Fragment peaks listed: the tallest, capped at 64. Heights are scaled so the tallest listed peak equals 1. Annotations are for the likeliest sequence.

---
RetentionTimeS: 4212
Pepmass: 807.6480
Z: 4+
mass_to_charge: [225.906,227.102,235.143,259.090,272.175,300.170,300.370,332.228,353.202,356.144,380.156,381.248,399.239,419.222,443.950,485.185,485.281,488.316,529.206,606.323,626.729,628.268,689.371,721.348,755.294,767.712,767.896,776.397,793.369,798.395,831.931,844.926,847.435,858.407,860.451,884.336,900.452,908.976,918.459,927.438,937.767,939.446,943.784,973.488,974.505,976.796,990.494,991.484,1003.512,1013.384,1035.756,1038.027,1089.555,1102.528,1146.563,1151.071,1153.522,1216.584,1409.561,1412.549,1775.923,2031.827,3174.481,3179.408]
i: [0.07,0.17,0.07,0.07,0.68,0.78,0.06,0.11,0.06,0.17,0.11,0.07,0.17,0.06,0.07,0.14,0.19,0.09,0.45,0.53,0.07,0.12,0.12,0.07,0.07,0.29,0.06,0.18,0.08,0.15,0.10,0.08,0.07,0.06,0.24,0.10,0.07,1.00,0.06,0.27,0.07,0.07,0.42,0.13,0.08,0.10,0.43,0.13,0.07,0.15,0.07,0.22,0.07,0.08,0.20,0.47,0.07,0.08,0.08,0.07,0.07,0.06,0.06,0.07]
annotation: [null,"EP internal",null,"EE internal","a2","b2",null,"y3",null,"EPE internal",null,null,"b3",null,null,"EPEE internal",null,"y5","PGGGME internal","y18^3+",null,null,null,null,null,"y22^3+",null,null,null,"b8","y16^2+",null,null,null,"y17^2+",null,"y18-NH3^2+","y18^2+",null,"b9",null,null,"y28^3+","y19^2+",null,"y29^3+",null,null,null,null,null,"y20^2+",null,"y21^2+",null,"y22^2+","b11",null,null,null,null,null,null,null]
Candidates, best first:
- WIVPGGGMEPEEEPGGAAVREVYEEAGVKGK	90%
Calculated mass: 3226.5605 Da | Error: +0.7 ppm | Backbone bonds with an ion: 12 of 30 | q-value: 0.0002 | Neutral mass: 3226.563 Da | Stretches of unproven order: W1-I2, P4-M8, G16-A26, G27-V28, K29-K31

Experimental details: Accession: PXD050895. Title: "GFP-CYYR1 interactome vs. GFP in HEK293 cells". The analysed material came from Homo sapiens. Enzyme used for proteolysis: trypsin. Fragment spectra were generated by HCD and measured on Q Exactive HF-X.